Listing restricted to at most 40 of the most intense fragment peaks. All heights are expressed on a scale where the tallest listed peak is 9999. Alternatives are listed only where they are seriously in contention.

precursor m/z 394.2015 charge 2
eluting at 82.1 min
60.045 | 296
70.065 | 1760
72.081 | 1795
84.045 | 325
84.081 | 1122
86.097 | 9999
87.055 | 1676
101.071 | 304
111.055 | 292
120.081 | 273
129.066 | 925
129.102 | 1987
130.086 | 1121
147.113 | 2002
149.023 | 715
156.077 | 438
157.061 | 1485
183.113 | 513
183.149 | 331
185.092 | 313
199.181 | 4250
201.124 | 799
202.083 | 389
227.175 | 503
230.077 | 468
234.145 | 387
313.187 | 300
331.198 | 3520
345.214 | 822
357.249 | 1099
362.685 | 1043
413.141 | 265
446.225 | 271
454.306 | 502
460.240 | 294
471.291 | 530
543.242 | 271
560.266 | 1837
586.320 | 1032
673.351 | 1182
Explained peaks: 147.113: y1, 357.249: y3, 471.291: y4, 586.320: y5, 673.351: y6, 202.083: b2, 129.102: y1-H2O, 130.086: y1-NH3, 413.141: b4-H2O, 87.055: a1, 230.077: internal DN, 60.045: immonium S, 70.065: immonium P, 84.081: immonium K-NH3, 86.097: immonium L/I
First choice: (+57.02)-GSDNPLK (prob. 0.85); else something else (prob. 0.15)
Mods: carbamidomethylation on the N-terminus
Mass error: +1.6 ppm
Explained intensity: 53%
Bonds covered: 5 of 6
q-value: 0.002
Protein match: Large ribosomal subunit protein uL11 (rplK, P66052)
Residues: 88-94
Taxon: Helicobacter pylori
Measured neutral mass: 786.388 Da
Order taken from the database: P5-L6

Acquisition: Sample conditions: organism: Helicobacter pylori. Protease used: trypsin.